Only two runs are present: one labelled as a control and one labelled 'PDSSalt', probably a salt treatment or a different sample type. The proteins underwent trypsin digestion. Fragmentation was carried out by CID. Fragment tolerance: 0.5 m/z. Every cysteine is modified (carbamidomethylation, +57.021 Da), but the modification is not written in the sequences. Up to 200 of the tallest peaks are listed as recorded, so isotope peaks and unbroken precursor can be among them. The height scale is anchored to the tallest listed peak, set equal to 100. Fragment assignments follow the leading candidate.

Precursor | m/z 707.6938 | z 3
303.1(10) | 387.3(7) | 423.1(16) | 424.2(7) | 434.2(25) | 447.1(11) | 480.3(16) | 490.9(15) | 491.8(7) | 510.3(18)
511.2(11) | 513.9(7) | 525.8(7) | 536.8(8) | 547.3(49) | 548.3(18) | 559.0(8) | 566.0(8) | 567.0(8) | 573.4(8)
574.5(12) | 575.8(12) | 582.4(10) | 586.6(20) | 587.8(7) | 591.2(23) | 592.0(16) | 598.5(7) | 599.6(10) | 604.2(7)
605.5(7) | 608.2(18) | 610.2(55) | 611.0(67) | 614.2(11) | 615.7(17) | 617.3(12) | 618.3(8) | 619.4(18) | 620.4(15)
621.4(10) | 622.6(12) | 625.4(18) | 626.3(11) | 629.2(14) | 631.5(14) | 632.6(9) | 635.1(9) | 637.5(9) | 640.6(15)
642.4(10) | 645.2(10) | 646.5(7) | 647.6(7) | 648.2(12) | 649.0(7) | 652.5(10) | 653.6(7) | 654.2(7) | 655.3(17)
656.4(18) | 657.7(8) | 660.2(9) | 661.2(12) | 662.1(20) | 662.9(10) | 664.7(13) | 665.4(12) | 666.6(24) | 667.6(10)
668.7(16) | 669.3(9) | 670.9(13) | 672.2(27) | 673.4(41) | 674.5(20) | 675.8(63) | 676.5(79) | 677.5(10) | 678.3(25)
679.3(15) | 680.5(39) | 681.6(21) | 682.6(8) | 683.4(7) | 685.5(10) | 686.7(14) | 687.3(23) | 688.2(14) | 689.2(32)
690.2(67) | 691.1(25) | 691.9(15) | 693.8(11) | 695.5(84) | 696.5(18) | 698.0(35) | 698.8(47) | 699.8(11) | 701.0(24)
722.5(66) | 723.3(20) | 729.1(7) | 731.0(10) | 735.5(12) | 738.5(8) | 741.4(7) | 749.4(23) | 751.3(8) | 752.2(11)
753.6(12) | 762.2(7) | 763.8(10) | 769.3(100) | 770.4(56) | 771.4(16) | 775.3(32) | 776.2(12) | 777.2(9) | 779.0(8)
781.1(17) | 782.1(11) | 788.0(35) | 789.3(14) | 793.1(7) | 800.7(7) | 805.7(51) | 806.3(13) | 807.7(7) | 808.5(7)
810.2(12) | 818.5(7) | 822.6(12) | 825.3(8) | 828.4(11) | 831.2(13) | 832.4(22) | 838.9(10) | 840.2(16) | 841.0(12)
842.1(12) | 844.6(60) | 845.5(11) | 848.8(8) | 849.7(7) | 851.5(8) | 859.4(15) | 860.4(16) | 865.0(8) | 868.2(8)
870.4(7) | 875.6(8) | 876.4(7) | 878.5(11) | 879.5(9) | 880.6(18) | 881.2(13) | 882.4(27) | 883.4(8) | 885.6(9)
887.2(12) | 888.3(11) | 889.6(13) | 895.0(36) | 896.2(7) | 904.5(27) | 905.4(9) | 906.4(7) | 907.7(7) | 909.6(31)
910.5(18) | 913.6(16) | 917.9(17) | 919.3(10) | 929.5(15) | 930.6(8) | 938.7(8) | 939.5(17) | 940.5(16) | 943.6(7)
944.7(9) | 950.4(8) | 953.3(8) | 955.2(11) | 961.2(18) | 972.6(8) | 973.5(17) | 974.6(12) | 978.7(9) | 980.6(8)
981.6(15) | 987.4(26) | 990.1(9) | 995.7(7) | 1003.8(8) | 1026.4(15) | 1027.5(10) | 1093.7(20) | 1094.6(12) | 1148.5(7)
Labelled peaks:
  303.1 y2 +QR
  434.2 y3 +M
  547.3 y4 +I
  678.3 y5 +M
  749.4 y6 +A
  878.5 y7 +E
  1148.5 y10 +QAA
  631.5 y11 2+ +I
  775.3 y14 2+ +SEA
  904.5 y17 2+ +TGT
  961.2 y18 2+ +I
  573.4 b6
  789.3 b8 +SE
  973.5 b10 +AI
  722.5 b15 2+
  788.0 b16 2+ +M
  844.6 b17 2+ +I
  860.4 b9 or y7-H2O
  548.3 y4 iso1
  974.6 b10 iso1
First choice: VTITGTSEAIQAAEAMIMQR
Chance of being right: 99%
Modified residues: none; Elemental formula: C88H153N25O31S2; Theoretical neutral mass: 2120.0606 Da; Precursor error: -0.5 ppm; Matched intensity: 15%; Bonds covered: 12 of 19; Observed mass: 2120.060 Da; Order not shown by the fragments: V1-T2, T4-T6, S7-E8, Q11-A13, Q19-R20